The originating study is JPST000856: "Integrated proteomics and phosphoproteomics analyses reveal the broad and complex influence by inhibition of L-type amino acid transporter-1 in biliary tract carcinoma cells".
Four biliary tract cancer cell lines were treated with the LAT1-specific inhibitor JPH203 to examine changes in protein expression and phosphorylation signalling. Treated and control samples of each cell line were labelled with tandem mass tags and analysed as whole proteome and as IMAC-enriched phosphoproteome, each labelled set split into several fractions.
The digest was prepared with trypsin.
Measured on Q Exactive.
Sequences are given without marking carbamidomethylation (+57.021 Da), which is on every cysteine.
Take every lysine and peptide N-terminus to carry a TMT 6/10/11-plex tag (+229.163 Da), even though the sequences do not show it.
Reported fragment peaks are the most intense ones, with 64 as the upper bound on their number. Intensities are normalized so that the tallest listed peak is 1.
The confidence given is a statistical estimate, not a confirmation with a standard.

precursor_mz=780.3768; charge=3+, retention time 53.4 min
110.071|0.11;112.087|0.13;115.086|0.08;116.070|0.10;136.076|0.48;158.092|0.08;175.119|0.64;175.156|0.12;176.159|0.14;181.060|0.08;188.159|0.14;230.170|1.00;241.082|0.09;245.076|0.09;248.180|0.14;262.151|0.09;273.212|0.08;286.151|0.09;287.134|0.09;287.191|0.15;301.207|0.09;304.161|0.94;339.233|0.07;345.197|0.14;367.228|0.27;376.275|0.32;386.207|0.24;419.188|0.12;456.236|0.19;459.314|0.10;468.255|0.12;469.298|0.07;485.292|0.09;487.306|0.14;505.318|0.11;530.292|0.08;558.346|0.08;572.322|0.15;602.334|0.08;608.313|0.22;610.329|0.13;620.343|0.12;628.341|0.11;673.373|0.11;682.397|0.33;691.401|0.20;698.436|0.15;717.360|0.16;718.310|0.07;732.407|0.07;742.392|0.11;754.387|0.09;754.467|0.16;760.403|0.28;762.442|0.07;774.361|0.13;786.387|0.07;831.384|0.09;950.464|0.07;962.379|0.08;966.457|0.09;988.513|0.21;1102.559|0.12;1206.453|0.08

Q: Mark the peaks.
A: 175.119 (y1 +R), 304.161 (y2 +E), 419.188 (y3 +D), 386.207 (y6 2+ +PVR), 287.191 (b1 +G), 485.292 (b3 +PT), 572.322 (b4 +S), 673.373 (b5 +T), 760.403 (b6 +S), 988.513 (b8 +ID), 1102.559 (b9 +N), 158.092 (y1-NH3), 286.151 (y2-H2O), 287.134 (y2-NH3), 754.387 (y6-NH3), 456.236 (y8-H3PO4 2+), 742.392 (b6-H2O), 732.407 (a6), 468.255 (internal-PVRD), 112.087 (imm(R-NH3)), 230.170 (cleaved tag)

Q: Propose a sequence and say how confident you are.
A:
1. GPTSTSIDNIDGT[Phospho]PVRDER	secure